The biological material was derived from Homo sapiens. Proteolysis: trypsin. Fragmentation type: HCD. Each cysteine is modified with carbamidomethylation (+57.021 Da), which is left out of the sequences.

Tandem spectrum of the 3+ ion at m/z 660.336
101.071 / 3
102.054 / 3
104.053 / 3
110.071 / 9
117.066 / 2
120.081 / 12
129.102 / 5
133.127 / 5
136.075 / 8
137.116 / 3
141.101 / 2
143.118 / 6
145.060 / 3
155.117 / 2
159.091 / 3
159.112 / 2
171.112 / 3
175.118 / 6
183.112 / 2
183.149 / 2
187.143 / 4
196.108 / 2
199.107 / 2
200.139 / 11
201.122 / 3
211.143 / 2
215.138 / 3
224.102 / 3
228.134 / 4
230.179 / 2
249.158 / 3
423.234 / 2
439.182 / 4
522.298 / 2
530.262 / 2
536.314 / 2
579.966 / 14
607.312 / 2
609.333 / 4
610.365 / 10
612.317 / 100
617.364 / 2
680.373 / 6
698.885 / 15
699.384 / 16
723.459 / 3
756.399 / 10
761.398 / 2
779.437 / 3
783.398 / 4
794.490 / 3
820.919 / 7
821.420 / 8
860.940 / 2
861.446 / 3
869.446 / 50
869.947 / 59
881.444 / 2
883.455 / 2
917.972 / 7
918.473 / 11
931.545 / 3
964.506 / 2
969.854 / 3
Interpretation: GSPPEDYRLGQVASSLFR (prob. 0.99)
PTMs: none
Elemental formula: C87H135N25O28
Calculated monoisotopic mass: 1977.9908 Da
Matched intensity: 74%
Bonds covered: 10 of 17
Source protein: RNA-binding protein 34 (RBM34, P42696)
Residues: 27-44
Organism: Homo sapiens
Precursor neutral mass: 1977.986 Da
Order not fixed by the main ion series: G1-S2, Y7-Q11, S15-F17
Peak annotations:
mz,ion
101.071,imm Q
102.054,imm E
117.066,a2
120.081,imm F
136.075,imm Y
145.060,b2
175.118,y1
224.102,b3-H2O
439.182,int. PPED
522.298,y4
579.966,y15+++
609.333,y5
612.317,y16+++
680.373,y6
698.885,y12++
699.384,y12++ isotope
756.399,y13++
779.437,y7
820.919,y14++
821.420,y14++ isotope
860.940,y15-NH3++
861.446,y15-NH3++ isotope
869.446,y15++
869.947,y15++ isotope
917.972,y16++
918.473,y16++ isotope